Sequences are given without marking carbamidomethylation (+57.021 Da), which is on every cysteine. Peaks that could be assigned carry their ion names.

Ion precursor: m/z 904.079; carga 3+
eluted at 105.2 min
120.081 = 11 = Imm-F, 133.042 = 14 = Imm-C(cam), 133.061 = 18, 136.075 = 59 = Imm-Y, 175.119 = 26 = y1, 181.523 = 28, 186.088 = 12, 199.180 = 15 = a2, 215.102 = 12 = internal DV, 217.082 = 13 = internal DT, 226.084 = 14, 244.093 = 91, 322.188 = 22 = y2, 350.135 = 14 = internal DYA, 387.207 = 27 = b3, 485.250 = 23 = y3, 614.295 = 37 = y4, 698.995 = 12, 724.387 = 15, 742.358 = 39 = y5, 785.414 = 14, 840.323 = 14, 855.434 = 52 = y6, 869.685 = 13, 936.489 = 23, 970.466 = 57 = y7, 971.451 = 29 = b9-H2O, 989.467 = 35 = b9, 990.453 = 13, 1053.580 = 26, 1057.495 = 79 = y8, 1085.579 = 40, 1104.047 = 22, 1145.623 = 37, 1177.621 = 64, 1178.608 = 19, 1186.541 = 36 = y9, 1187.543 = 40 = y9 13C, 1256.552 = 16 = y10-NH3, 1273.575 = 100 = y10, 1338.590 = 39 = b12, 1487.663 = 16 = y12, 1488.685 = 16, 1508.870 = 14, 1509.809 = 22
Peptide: LLCLTGDTDYADVSESDLQEYFR - 99%
Mods: only the fixed ones
Chemical formula: C117H176N28O44S
Explained intensity: 61%
Bonds covered: 14 of 22
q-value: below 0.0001
Protein: Transmembrane protein (TGME49_311230, A0A125YPQ0)
Neutral mass: 2709.215 Da
Residues whose order the peaks leave open: L1-C3, L4-D9, Y10-A11

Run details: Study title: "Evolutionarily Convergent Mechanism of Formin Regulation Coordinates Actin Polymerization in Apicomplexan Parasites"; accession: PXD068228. The sample material stems from Toxoplasma gondii ME49. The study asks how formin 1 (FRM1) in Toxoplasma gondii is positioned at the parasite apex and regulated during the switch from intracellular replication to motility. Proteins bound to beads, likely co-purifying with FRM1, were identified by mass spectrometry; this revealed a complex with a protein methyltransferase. Recorded for this sample: strain: ME49; extract: in-gel tryptic digest. The protease used was trypsin. Acquisition was done on Orbitrap Eclipse.